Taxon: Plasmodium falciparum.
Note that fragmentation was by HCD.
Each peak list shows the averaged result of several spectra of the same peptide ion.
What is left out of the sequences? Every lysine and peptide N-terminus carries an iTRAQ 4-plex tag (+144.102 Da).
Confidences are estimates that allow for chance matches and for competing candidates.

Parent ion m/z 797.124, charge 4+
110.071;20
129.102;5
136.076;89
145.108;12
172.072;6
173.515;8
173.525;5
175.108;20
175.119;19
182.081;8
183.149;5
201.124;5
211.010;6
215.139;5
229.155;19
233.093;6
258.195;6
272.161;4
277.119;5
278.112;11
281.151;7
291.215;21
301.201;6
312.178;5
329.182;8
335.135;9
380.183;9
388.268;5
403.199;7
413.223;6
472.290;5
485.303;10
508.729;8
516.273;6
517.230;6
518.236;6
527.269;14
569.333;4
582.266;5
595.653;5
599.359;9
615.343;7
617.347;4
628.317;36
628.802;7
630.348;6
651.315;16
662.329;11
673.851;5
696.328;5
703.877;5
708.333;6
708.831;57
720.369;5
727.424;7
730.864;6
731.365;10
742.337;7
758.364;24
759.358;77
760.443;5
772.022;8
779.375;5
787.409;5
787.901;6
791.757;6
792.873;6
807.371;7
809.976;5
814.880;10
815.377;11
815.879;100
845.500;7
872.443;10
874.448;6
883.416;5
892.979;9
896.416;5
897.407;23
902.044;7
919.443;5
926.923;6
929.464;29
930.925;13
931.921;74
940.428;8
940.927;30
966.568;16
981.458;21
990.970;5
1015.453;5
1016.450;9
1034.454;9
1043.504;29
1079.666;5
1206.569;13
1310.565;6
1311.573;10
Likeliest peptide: EYFSKENDDVDYSVYNGIMTNTHR (prob. 99%)
Modified residues: only the fixed ones; Matched intensity: 61%; Bonds covered: 16 of 23; Order not fixed by the main ion series: E1-D8
Interpreted peaks: {"110.071": "immonium H", "136.076": "immonium Y", "145.108": "tag ion", "172.072": "internal NG", "175.119": "y1", "233.093": "internal MT", "278.112": "internal YN", "312.178": "y2", "335.135": "internal YNG", "380.183": "y6^2", "403.199": "internal GIMT", "413.223": "y3", "527.269": "y4", "628.317": "y5", "651.315": "b8^2", "708.831": "b9^2", "742.337": "y6-17", "758.364": "b10^2", "759.358": "y6", "792.873": "precursor-17^4", "807.371": "b11-17^2", "815.879": "b11^2", "872.443": "y7", "897.407": "b12^2", "929.464": "y8", "931.921": "b13-18^2", "940.927": "b13^2", "981.458": "b14-18^2", "1043.504": "y9", "1206.569": "y10"}